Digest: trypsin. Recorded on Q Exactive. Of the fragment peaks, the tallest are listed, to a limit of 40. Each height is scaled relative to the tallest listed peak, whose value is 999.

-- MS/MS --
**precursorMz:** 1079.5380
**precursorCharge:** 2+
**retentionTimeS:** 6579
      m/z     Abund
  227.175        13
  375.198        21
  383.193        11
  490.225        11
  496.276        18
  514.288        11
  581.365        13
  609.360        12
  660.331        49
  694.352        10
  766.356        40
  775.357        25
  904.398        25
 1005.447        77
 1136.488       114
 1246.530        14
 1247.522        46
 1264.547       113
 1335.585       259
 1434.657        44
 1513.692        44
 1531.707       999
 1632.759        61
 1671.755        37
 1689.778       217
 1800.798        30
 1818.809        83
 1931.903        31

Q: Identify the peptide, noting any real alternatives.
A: ILLQ(deam)GTPVAQMTEDAVDAER
Confidence in the match: very strong
Alternatives: none close

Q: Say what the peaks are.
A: 227.175 b2, 375.198 y3, 490.225 y4, 609.360 b6-H2O, 660.331 y6, 766.356 y14^2+, 775.357 y7, 904.398 y8, 1005.447 y9, 1136.488 y10, 1246.530 y11-H2O, 1247.522 y11-NH3, 1264.547 y11, 1335.585 y12, 1434.657 y13, 1513.692 y14-H2O, 1531.707 y14, 1632.759 y15, 1671.755 y16-H2O, 1689.778 y16, 1800.798 y17-H2O, 1818.809 y17, 1931.903 y18

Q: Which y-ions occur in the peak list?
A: y3, y4, y6, y7, y8, y9, y10, y11, y12, y13, y14, y15, y16, y17 and y18.

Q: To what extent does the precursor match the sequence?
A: m/z (calc) = 1079.5385; error = -0.4 ppm.